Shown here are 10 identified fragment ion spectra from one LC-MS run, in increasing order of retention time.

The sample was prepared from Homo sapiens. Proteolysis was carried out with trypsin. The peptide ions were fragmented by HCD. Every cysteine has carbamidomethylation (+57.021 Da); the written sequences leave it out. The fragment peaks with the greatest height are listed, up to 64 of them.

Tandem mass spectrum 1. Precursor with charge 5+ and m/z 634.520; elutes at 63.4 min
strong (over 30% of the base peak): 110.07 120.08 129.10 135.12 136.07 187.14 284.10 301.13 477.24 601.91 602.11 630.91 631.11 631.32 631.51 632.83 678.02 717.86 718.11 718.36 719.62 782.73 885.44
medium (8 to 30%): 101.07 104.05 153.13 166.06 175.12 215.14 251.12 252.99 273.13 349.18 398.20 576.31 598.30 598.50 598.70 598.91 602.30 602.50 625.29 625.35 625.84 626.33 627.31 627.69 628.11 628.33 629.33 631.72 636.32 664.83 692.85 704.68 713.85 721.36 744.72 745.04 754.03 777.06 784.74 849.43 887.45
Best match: YHTINGHNAEVRKALSRQEMQEVQSSR
Conf.: fairly confident, 90%
Protein match: Heterogeneous nuclear ribonucleoproteins A2/B1 (HNRNPA2B1, P22626)
Explained peaks: imm(Q) (101.07), imm(M) (104.05), imm(H) (110.07), imm(Y) (136.07), y1 (175.12), a2 (273.13), b2 (301.13), y3 (349.18), y4 (477.24), y5 (576.31), y26^5 (601.91), y26^5 iso1 (602.11), y26^5 iso2 (602.30), y26^5 iso3 (602.50), parent-H2O^5 (630.91), parent-NH3^5 (631.11), parent-NH3^5 iso1 (631.32), parent-NH3^5 iso2 (631.51), y17+++ (678.02), y19+++ (744.72), y20+++ (782.73), y23+++ (885.44), b16-H2O++ (887.45)

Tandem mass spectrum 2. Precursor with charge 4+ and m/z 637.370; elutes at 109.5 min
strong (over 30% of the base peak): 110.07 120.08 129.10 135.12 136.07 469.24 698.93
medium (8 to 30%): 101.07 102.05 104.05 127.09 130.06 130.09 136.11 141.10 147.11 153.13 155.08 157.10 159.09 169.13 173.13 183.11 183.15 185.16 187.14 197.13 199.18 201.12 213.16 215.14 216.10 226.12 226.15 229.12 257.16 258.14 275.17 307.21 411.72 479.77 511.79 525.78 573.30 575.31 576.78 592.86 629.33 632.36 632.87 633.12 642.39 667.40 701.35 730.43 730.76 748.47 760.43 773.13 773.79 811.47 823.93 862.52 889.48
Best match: LDKSQIHDIVLVGGSTRIPKIQK selected as M+1
Conf.: fairly confident, 90%
Protein match: Heat shock cognate 71 kDa protein (HSPA8, P11142)
Explained peaks: imm(Q) (101.07), imm(H) (110.07), y1-H2O (129.10), y1-NH3 (130.09), y1 (147.11), a2 (201.12), b2 (229.12), y2-H2O (257.16), y2-NH3 (258.14), y2 (275.17), y5++ (307.21), b7++ (411.72), b8++ (469.24), b9++ (525.78), b10++ (575.31), y11++ (592.86), parent-NH3++++ (632.87), parent-NH3++++ iso1 (633.12), y12++ (642.39), y13++ (698.93), y20+++ (730.43), y14++ (748.47), y21+++ (773.13), y22+++ (811.47), b16-NH3++ (823.93), y16++ (862.52)

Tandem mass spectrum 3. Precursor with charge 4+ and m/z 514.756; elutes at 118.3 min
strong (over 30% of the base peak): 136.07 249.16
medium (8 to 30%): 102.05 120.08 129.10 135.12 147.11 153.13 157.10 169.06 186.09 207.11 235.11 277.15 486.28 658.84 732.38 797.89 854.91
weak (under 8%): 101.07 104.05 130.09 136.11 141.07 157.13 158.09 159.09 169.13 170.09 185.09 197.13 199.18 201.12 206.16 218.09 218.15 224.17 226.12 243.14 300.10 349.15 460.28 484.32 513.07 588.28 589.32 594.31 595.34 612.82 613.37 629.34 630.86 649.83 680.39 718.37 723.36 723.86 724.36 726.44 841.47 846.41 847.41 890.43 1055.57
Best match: LYANMFERLAEEENKAK
Conf.: confident, 99%
Protein match: Peptidyl-prolyl cis-trans isomerase FKBP4 (FKBP4, Q02790)
Explained peaks: imm(E) (102.05), imm(M) (104.05), imm(F) (120.08), y1-H2O (129.10), y1-NH3 (130.09), imm(Y) (136.07), y1 (147.11), int AN-CO (158.09), int AN (186.09), y2-NH3 (201.12), int YA-CO (207.11), y2 (218.15), int YA (235.11), int NK (243.14), a2 (249.16), b2 (277.15), int YAN (349.15), y4 (460.28), y5 (589.32), y11-H2O++ (649.83), y11++ (658.84), y6 (718.37), y12-H2O++ (723.36), y12-NH3++ (723.86), y12-NH3++ iso1 (724.36), y12++ (732.38), y13++ (797.89), y14-NH3++ (846.41), y7 (847.41), y14++ (854.91), y15++ (890.43)

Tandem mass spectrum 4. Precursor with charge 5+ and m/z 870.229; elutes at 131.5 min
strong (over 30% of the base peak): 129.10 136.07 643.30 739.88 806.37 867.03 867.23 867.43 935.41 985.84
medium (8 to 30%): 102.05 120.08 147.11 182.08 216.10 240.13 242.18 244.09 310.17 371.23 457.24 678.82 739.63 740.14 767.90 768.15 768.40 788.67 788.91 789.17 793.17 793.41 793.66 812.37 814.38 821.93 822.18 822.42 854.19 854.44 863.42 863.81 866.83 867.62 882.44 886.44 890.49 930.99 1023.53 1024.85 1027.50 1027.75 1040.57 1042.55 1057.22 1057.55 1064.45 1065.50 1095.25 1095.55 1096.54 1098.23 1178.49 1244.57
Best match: IKEKYIDQEELNKTKPIWTRNPDDITNEEYGEFYK
Conf.: fairly confident, 90%
Protein match: Heat shock protein HSP 90-alpha (HSP90AA1, P07900)
Explained peaks: imm(E) (102.05), imm(F) (120.08), y1-H2O (129.10), imm(Y) (136.07), y1 (147.11), b2 (242.18), y2 (310.17), b3 (371.23), y3 (457.24), y5 (643.30), y6 (806.37), parent-NH3^5 (866.83), parent-NH3^5 iso1 (867.03), parent-NH3^5 iso2 (867.23), parent-NH3^5 iso3 (867.43), b7 (890.49), b15++ (930.99), y7 (935.41), b24+++ (985.84), b25+++ (1023.53), b26+++ (1057.22), b26+++ iso1 (1057.55), y8 (1064.45), y9 (1178.49)

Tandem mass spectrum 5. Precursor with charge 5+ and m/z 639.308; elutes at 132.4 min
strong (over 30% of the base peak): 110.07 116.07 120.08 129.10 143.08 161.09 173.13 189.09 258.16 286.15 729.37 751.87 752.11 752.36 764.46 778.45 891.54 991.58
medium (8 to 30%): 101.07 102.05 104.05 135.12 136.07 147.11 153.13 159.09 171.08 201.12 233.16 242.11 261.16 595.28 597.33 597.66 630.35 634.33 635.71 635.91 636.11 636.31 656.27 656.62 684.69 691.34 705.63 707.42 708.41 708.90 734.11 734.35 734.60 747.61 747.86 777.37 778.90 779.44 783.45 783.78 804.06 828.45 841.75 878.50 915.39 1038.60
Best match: STAGDTHLGGEDFDNRMVNHFIAEFKRK
Conf.: fairly confident, 90%
Protein match: Heat shock cognate 71 kDa protein (HSPA8, P11142)
Explained peaks: imm(E) (102.05), imm(M) (104.05), imm(H) (110.07), imm(F) (120.08), y1-H2O (129.10), y1 (147.11), a2 (161.09), b2-H2O (171.08), b2 (189.09), b3-H2O (242.11), y14+++ (597.33), y14+++ iso1 (597.66), parent-H2O^5 (635.71), parent-NH3^5 (635.91), parent-NH3^5 iso1 (636.11), parent-NH3^5 iso2 (636.31), y16+++ (684.69), y5 (707.42), y6 (778.45), y20+++ (804.06), y21+++ (841.75), y7 (891.54), y8 (1038.60)

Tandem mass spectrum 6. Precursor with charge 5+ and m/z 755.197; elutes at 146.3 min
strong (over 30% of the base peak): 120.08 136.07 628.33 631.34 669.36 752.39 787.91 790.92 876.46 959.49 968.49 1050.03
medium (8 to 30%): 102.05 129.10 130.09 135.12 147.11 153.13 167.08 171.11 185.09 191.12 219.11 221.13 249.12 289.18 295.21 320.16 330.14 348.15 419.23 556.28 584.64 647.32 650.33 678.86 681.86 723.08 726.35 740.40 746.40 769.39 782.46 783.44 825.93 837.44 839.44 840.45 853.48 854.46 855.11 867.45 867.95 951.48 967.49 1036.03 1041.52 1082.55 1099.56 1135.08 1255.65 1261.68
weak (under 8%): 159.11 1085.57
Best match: NGRVEIIANDQGNRITPSYVAFTPEGERLIGDAAK
Conf.: fairly confident, 90%
Protein match: Endoplasmic reticulum chaperone BiP (HSPA5, P11021)
Explained peaks: imm(E) (102.05), imm(F) (120.08), y1-H2O (129.10), y1-NH3 (130.09), imm(Y) (136.07), y1 (147.11), int PS-H2O (167.08), int VA (171.11), int PS (185.09), int AF-CO (191.12), int AF (219.11), int FT-CO (221.13), int FT (249.12), y3 (289.18), int AFT (320.16), int PSY (348.15), y12+++ (419.23), b5 (556.28), b16+++ (584.64), y12++ (628.33), b6 (669.36), y13++ (678.86), y14++ (752.39), b14++ (769.39), y15++ (787.91), b15++ (825.93), y16++ (837.44), b8 (853.48), b16-H2O++ (867.45), b16-NH3++ (867.95), b16++ (876.46), b18-H2O++ (959.49), b18++ (968.49), b19-NH3++ (1041.52), b19++ (1050.03), b10 (1082.55), b20++ (1099.56), b21++ (1135.08), y12 (1255.65)

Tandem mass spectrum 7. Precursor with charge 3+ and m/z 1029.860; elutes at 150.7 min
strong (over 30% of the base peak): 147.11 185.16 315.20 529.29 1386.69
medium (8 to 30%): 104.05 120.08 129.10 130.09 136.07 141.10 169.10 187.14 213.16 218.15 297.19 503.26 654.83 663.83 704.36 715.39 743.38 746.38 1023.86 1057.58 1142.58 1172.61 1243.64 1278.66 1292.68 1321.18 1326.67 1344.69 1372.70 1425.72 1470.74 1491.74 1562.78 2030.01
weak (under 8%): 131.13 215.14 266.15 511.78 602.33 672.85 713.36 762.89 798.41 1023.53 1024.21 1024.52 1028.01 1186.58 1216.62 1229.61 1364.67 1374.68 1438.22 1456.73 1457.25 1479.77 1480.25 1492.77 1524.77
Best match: VLENAEGARTTPSVVAFTADGERLVGMPAK selected as M+1
Conf.: fairly confident, 90%
Protein match: Stress-70 protein, mitochondrial (HSPA9, P38646)
Explained peaks: imm(M) (104.05), imm(F) (120.08), y1-H2O (129.10), y1-NH3 (130.09), int PA-CO (141.10), y1 (147.11), int PA (169.10), a2 (185.16), b2 (213.16), y2 (218.15), y3-H2O (297.19), y3 (315.20), y5 (503.26), y10++ (529.29), y6 (602.33), b13-H2O++ (654.83), b13++ (663.83), y13++ (672.85), b14-H2O++ (704.36), b14++ (713.36), y14++ (746.38), b15++ (762.89), b16++ (798.41), y20++ (1023.53), parent-NH3+++ (1023.86), y10 (1057.58), b11 (1142.58), y11 (1172.61), b23++ (1186.58), y12 (1243.64), b25++ (1292.68), b26++ (1321.18), b13 (1326.67), y13 (1344.69), y27-NH3++ (1364.67), b27++ (1386.69), b14 (1425.72), b29++ (1470.74), y14 (1491.74), y15 (1562.78), b20 (2030.01)

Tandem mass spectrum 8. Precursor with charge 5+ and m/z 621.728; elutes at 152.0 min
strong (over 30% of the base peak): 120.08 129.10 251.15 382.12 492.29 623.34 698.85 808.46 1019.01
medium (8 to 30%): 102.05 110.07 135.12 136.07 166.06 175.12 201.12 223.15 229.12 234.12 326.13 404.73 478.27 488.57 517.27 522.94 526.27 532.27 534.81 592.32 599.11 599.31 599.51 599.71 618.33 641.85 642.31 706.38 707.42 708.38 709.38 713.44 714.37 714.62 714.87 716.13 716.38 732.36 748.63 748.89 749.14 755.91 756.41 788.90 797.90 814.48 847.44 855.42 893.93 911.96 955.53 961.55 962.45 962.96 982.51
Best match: IHAREIFDSRGNPTVEVDLFTSKGLFR
Conf.: confident, 99%
Protein match: Alpha-enolase (ENO1, P06733)
Explained peaks: imm(E) (102.05), imm(H) (110.07), imm(F) (120.08), y1 (175.12), int TV (201.12), a2 (223.15), int VE (229.12), b2 (251.15), y7++ (404.73), y8++ (478.27), y4 (492.29), b9-H2O++ (526.27), b14+++ (532.27), y9++ (534.81), y10++ (592.32), y26^5 (599.11), y26^5 iso1 (599.31), y26^5 iso2 (599.51), y26^5 iso3 (599.71), parent-NH3^5 (618.33), y11++ (641.85), b12++ (698.85), y12++ (706.38), y6 (707.42), y19+++ (708.38), y13++ (755.91), y13++ iso1 (756.41), b14-H2O++ (788.90), b14++ (797.90), y7 (808.46), b15++ (847.44), b16++ (911.96), y8 (955.53), b8 (982.51), b18++ (1019.01)

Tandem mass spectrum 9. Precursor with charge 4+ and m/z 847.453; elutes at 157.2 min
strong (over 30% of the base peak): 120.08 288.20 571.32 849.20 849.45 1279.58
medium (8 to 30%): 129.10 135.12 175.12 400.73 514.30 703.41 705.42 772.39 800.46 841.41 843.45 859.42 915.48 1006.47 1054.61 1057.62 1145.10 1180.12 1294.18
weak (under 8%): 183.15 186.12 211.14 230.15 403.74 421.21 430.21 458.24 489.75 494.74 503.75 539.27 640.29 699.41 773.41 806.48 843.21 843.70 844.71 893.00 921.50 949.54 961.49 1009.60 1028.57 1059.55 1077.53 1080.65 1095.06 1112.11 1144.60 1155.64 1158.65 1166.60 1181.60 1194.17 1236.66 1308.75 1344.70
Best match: NVRTATESFASDPILYRPVAVALDTKGPEIR
Conf.: confident, 99%
Protein match: Pyruvate kinase PKM (PKM, P14618)
Explained peaks: imm(F) (120.08), y1 (175.12), int PI-CO (183.15), a2 (186.12), int PI (211.14), int TK (230.15), y2 (288.20), y7++ (400.73), b8-H2O++ (421.21), b8++ (430.21), y8++ (458.24), b9-H2O++ (494.74), b9++ (503.75), y4 (514.30), b10++ (539.27), y5 (571.32), b12++ (640.29), y6 (699.41), y19+++ (703.41), b7 (772.39), y7 (800.46), b8-H2O (841.41), y23+++ (843.45), b8 (859.42), y16++ (893.00), y8 (915.48), y17++ (949.54), b17++ (961.49), y9 (1028.57), y19++ (1054.61), b19++ (1059.55), b10 (1077.53), b20++ (1095.06), y20++ (1112.11), b21++ (1144.60), b21++ iso1 (1145.10), y21++ (1155.64), b22++ (1180.12), b23++ (1236.66), b12 (1279.58), b24++ (1294.18), b25++ (1344.70)

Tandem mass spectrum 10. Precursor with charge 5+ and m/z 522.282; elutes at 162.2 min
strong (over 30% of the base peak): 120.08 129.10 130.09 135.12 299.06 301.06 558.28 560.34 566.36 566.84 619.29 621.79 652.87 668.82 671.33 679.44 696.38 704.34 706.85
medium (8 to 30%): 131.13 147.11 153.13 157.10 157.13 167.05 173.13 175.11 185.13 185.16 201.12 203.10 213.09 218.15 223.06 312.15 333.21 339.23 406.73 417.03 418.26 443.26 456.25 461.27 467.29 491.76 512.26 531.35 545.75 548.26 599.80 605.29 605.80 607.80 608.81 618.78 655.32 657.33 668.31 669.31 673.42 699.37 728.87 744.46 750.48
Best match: RDLAKDITSDTSGDFRNALLSLAK
Conf.: confident, 99%
Protein match: Annexin A1 (ANXA1, P04083)
Explained peaks: imm(F) (120.08), y1-H2O (129.10), y1-NH3 (130.09), y1 (147.11), y2-NH3 (201.12), y2 (218.15), b7++ (406.73), y4 (418.26), b4 (456.25), b9-H2O++ (491.76), y5 (531.35), b10++ (558.28), y10++ (566.84), b11-H2O++ (599.80), b11++ (608.81), y12++ (652.87), b18+++ (655.32), y13++ (696.38), b6 (699.37)